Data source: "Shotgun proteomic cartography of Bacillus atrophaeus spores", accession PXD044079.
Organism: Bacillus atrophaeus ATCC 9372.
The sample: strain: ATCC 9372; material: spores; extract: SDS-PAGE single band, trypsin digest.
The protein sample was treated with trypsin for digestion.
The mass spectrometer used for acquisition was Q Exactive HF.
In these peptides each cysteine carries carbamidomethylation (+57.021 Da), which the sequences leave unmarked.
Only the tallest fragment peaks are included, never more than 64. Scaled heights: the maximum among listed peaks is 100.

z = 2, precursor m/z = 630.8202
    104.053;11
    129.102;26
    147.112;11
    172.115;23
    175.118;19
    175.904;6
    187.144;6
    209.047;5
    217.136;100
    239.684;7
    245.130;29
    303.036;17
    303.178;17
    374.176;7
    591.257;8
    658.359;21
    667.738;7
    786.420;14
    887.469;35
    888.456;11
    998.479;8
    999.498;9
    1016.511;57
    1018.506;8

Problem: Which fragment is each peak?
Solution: {"175.118": "y1", "303.178": "y2", "658.359": "y5", "786.420": "y6", "887.469": "y7", "1016.511": "y8", "245.130": "b2", "374.176": "b3", "217.136": "a2", "104.053": "immonium M"}

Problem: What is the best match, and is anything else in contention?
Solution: MIETQNQIQR - 99%

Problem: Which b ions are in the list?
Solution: b2 and b3.

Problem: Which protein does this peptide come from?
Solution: Aspartate phosphatase response regulator (BATR1942_01015, A0ABM5LTV4), residues 360 to 369.

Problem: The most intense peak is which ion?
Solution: m/z 217.136 is due to a2, that is, the first 2 residues (MI), charge 1+, minus CO.

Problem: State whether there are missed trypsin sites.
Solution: Zero missed sites.